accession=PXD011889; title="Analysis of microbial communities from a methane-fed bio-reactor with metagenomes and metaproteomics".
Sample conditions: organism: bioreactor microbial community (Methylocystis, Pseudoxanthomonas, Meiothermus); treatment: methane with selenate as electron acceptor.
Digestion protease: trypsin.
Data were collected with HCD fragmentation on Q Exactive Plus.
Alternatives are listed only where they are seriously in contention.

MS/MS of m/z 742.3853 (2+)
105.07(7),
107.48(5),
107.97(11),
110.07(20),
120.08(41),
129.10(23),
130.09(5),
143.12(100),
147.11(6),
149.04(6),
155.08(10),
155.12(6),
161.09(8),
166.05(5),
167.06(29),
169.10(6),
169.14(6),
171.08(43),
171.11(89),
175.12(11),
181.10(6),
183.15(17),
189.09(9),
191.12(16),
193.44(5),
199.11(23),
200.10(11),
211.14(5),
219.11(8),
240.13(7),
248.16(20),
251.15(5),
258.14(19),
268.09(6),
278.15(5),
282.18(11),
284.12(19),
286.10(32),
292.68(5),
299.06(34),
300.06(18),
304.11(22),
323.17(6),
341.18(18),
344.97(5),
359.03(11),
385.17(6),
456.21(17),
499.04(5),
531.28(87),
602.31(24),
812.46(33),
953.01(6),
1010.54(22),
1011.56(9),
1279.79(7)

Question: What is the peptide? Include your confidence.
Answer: GLSTDPTPIAPGETK
Match probability: 99%

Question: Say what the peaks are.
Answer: a2 (143.12), b2 (171.11), y5 (531.28), int. ST-H2O (171.08), y8 (812.46), int. STD-H2O (286.10), y6 (602.31), y1-H2O (129.10), int. PT (199.11), int. STD (304.11), y10 (1010.54), y2 (248.16), int. PGE (284.12), b3 (258.14), b4-H2O (341.18), int. PI-CO (183.15), b5-H2O (456.21), int. PIA (282.18), int. PG (155.08), int. ST (189.09), int. ST-CO (161.09), b3-H2O (240.13), int. PT-H2O (181.10), y1 (147.11), int. AP (169.10), int. PGET (385.17), y1-NH3 (130.09), int. PI (211.14)